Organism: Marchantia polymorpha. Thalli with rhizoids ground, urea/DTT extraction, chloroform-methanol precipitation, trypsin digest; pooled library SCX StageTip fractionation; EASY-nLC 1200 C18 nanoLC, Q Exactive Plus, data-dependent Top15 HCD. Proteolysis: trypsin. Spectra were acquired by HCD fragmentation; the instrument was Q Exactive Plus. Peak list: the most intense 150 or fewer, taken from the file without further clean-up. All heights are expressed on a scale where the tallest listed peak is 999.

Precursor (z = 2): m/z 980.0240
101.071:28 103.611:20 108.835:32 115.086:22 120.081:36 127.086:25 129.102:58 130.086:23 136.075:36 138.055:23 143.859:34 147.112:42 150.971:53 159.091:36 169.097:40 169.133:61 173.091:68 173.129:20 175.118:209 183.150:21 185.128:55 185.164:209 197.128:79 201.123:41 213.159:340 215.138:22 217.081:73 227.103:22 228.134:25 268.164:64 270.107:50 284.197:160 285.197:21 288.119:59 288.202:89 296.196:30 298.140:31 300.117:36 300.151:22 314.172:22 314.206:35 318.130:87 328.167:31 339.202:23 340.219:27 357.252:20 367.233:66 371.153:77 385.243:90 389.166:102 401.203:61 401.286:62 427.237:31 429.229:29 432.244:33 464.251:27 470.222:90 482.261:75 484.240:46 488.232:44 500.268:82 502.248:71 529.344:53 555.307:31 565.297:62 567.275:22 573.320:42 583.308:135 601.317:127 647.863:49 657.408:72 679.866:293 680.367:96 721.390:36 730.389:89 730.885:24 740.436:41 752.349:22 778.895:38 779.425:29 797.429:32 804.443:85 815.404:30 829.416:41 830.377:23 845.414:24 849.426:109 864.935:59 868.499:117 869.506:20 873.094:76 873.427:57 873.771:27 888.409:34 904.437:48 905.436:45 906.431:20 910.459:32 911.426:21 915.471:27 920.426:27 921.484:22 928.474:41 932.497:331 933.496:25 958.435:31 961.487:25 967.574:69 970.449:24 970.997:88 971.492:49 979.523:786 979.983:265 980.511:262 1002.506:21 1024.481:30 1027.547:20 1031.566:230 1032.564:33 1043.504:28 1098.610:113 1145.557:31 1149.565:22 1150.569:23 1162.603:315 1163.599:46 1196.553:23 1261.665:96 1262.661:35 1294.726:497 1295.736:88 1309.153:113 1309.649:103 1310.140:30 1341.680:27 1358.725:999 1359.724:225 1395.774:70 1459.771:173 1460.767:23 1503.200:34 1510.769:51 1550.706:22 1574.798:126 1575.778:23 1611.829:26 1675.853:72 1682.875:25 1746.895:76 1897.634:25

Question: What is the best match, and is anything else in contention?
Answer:
1. VLATDTPVMVQM[Oxidation]QQLLR 99%

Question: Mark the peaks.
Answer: 101.071 imm(Q), 169.133 PV-28 internal, 173.091 AT internal, 175.118 y1, 185.128 LA internal, 185.164 a2, 197.128 PV internal, 213.159 b2, 217.081 TD internal, 228.134 VQ internal, 270.107 ATD-18 internal, 284.197 b3, 285.197 b3 13C, 288.119 ATD internal, 288.202 y2, 300.117 TDT-18 internal, 318.130 TDT internal, 328.167 PVM internal, 367.233 b4-18, 385.243 b4, 389.166 ATDT internal, 401.203 LATD internal, 401.286 y3, 427.237 PVMV internal, 482.261 b5-18, 500.268 b5, 529.344 y4, 573.320 a6, 583.308 b6-18, 601.317 b6, 647.863 y11-64^2+, 657.408 y5, 679.866 y11^2+, 680.367 y11^2+ 13C, 721.390 y12-18^2+, 730.389 y12^2+, 730.885 y12^2+ 13C, 740.436 y6-64, 778.895 y13-18^2+, 779.425 b8-18, 797.429 b8, 804.443 y6, 829.416 y14-18^2+, 864.935 y15-18^2+, 868.499 y7-64, 869.506 y7-64 13C, 910.459 b9-18, 915.471 y7-17, 921.484 y16-18^2+, 928.474 b9, 932.497 y7, 933.496 y7 13C, 1027.547 b10, 1031.566 y8, 1032.564 y8 13C, 1098.610 y9-64, 1162.603 y9, 1163.599 y9 13C, 1261.665 y10, 1262.661 y10 13C, 1294.726 y11-64, 1295.736 y11-64 13C, 1358.725 y11, 1359.724 y11 13C, 1395.774 y12-64, 1459.771 y12, 1460.767 y12 13C, 1574.798 y13, 1675.853 y14, 1682.875 y15-64, 1746.895 y15

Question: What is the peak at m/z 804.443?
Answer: The peak at m/z 804.443 comes from y6, that is, the last 6 residues (MQQLLR), charge 1+.

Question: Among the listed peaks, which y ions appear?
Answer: y1, y2, y3, y4, y5, y6, y7, y8, y9, y10, y11, y12, y13, y14 and y15.

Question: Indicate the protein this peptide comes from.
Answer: Aminotransferase class I/classII large domain-containing protein (AXG93_1508s1070, A0A176WCJ0), residues 64 to 80.

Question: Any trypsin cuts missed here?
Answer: There are none.